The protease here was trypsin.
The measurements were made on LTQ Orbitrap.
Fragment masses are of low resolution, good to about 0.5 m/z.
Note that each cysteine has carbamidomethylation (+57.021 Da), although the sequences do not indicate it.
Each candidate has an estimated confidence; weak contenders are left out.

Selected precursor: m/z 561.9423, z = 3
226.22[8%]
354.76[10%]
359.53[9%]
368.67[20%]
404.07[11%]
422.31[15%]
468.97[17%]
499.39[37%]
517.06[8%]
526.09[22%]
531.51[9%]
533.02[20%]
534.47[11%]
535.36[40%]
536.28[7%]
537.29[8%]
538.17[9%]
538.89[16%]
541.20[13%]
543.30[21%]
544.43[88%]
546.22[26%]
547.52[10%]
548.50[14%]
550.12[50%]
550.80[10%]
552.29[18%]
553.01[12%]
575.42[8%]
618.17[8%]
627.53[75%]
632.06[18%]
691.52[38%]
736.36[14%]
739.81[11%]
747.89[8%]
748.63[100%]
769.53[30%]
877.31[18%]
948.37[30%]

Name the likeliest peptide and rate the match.
1. STNKPAHAENVICDK [99%]

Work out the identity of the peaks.
- y13^2 or y6, 748.63
- y11^2, 627.53
- y4, 535.36
- y12^2, 691.52
- y13^3, 499.39
- y8, 948.37
- b14^2, 769.53
- b10^2, 526.09
- y9^2, 543.30
- b7^2, 368.67
- y7, 877.31
- b12^2, 632.06
- b9^2, 468.97
- y3, 422.31
- b7, 736.36
- b8^2 or y3-H2O, 404.07
- y9-H2O^2, 534.47
- b11^2, 575.42
- y11-H2O^2, 618.17
- y4+i, 536.28

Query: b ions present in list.
b7, b9, b10, b11, b12 and b14.